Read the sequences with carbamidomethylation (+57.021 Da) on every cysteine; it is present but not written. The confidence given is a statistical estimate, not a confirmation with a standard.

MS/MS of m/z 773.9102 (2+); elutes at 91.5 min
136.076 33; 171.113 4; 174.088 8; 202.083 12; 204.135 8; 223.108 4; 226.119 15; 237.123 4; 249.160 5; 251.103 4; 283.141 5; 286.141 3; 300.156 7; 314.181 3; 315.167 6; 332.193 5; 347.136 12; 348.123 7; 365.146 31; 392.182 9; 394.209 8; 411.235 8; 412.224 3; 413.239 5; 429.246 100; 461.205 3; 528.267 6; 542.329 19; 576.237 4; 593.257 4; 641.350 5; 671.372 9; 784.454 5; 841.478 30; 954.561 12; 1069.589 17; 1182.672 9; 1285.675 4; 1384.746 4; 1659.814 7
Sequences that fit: {"NSYLDIGLELPQGK": "very high, 99%"}
Modified residues: none; Monoisotopic mass: 1545.8039 Da; Precursor mass error: +1.3 ppm; Explained intensity: 89%; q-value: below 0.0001; Protein: Uncharacterized protein (g.43786, A0A1B6FBW4); Residues: 617-630
Labelled peaks: 136.08 immonium Y, 171.11 IG internal, 174.09 a2, 202.08 b2, 204.14 y2, 223.11 SY-CO internal, 226.12 PQ internal, 251.10 SY internal, 283.14 PQG internal, 286.14 DIG internal, 300.16 GLE internal, 314.18 y3-H2O, 315.17 y3-NH3, 332.19 y3, 347.14 b3-H2O, 348.12 b3-NH3, 365.15 b3, 392.18 YLD internal, 411.24 y4-H2O, 413.24 IGLE internal, 429.25 y4, 461.21 b4-NH3, 542.33 y5, 593.26 b5, 671.37 y6, 784.45 y7, 841.48 y8, 954.56 y9, 1069.59 y10, 1182.67 y11

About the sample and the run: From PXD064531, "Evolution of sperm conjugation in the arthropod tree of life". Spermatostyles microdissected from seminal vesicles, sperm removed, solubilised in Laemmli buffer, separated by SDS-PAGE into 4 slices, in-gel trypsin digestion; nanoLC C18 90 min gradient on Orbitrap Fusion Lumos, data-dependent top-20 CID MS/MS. Conditions of this sample: organism: Cuerna striata; material: spermatostyles (pooled from several males); extract: SDS-PAGE gel slice, in-gel tryptic digest; fraction: gel slice 2. enzyme=trypsin. Data were collected on Orbitrap Fusion Lumos.